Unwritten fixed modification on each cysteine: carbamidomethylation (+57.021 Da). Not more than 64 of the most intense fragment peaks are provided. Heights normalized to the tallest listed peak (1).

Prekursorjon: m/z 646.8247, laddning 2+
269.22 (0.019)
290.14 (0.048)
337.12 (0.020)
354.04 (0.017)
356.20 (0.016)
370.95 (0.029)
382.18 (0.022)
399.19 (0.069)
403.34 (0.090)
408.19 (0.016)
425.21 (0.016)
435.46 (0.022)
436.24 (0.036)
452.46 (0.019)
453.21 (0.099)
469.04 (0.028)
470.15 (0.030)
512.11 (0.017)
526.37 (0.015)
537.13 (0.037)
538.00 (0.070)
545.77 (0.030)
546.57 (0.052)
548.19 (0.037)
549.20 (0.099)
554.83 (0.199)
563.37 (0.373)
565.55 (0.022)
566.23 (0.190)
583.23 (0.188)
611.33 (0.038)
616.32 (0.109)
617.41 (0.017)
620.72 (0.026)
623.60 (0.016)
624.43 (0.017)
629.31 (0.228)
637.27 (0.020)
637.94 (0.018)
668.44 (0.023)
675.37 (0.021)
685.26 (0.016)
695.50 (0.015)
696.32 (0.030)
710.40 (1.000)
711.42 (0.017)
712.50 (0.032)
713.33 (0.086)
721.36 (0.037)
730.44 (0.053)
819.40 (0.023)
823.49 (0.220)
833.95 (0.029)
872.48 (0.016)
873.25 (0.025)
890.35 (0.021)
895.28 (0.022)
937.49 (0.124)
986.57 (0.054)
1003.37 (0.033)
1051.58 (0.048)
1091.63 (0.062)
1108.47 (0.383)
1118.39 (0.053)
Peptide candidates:
#1 AIGNNIFCLDR (confidence 0.99)
Molecular formula: C55H89N17O17S
Calculated mass: 1291.6343 Da
Error: +0.4 ppm
Share of listed intensity explained: 71%
Bonds covered: 10 of 10
Protein: Coatomer subunit alpha-3 (Os09g0127800, Q0J3D9)
Precursor neutral mass: 1291.635 Da
Order not fixed by the main ion series: none
Annotation:
269.22 (0.019) ?
290.14 (0.048) y2
337.12 (0.020) ?
354.04 (0.017) ?
356.20 (0.016) ?
370.95 (0.029) ?
382.18 (0.022) ?
399.19 (0.069) ?
403.34 (0.090) y3
408.19 (0.016) ?
425.21 (0.016) ?
435.46 (0.022) ?
436.24 (0.036) ?
452.46 (0.019) ?
453.21 (0.099) b5-NH3
469.04 (0.028) ?
470.15 (0.030) b5
512.11 (0.017) ?
526.37 (0.015) ?
537.13 (0.037) ?
538.00 (0.070) ?
545.77 (0.030) ?
546.57 (0.052) ?
548.19 (0.037) ?
549.20 (0.099) ?
554.83 (0.199) y9(2+)
563.37 (0.373) y4
565.55 (0.022) ?
566.23 (0.190) b6-NH3
583.23 (0.188) b6
611.33 (0.038) y10(2+)
616.32 (0.109) ?
617.41 (0.017) ?
620.72 (0.026) ?
623.60 (0.016) ?
624.43 (0.017) ?
629.31 (0.228) ?
637.27 (0.020) ?
637.94 (0.018) ?
668.44 (0.023) ?
675.37 (0.021) ?
685.26 (0.016) ?
695.50 (0.015) ?
696.32 (0.030) ?
710.40 (1.000) y5
711.42 (0.017) y5 13C
712.50 (0.032) b7-H2O
713.33 (0.086) b7-NH3
721.36 (0.037) ?
730.44 (0.053) b7
819.40 (0.023) ?
823.49 (0.220) y6
833.95 (0.029) ?
872.48 (0.016) ?
873.25 (0.025) ?
890.35 (0.021) b8
895.28 (0.022) ?
937.49 (0.124) y7
986.57 (0.054) b9-NH3
1003.37 (0.033) b9
1051.58 (0.048) y8
1091.63 (0.062) y9-NH3
1108.47 (0.383) y9
1118.39 (0.053) b10

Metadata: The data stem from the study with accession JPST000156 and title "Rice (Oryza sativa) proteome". Biological source: Oryza sativa. Recorded for this sample: material: undifferentiated cultured cells; extract: tryptic digest. Digestion enzyme: trypsin. Note that the instrument was LTQ Orbitrap. MS2 resolution: low (0.5 m/z tolerance).